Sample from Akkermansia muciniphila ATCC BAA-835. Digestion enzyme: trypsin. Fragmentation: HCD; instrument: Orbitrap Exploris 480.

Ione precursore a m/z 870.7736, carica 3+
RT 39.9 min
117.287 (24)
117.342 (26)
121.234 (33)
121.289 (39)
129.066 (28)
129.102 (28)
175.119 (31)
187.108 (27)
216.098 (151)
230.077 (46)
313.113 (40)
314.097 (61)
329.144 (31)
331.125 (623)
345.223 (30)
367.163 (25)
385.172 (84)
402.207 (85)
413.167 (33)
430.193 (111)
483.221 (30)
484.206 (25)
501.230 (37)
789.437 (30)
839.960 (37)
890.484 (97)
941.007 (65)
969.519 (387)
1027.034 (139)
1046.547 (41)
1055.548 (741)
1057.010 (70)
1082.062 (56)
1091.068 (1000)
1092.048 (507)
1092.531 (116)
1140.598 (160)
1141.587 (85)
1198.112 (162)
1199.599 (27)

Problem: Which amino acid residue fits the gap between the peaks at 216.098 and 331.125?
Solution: Delta = 115.027; match: aspartate (D) (residue mass 115.027).

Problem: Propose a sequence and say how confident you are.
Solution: TNDVAGDGTTTATVLAESIYREGLR (confidence 0.99)

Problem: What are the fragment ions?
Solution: 1091.07 is y21²⁺, 1055.55 is y20²⁺, 331.13 is b3, 969.52 is y18²⁺, 1198.11 is y23²⁺, 1140.60 is y22²⁺, 216.10 is b2, 1027.03 is y19²⁺, 430.19 is b4, 890.48 is y16²⁺, 941.01 is y17²⁺, 314.10 is b3-NH3, 1082.06 is y21-H2O²⁺, 230.08 is int. ND, 1046.55 is y20-H2O²⁺, 313.11 is b3-H2O, 839.96 is y15²⁺, 501.23 is b5, 413.17 is b4-NH3, 175.12 is y1, 329.14 is int. NDV, 345.22 is y3, 483.22 is b5-H2O, 789.44 is y14²⁺, 129.07 is int. AG, 484.21 is b5-NH3

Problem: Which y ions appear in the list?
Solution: y1, y3, y14, y15, y16, y17, y18, y19, y20, y21, y22 and y23.

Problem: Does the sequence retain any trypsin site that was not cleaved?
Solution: Missed cleavage count: 1; located after R21.

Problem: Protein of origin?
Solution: Chaperonin GroEL (groEL, B2UKV8), residues 80 to 104.

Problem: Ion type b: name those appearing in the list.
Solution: b2, b3, b4 and b5.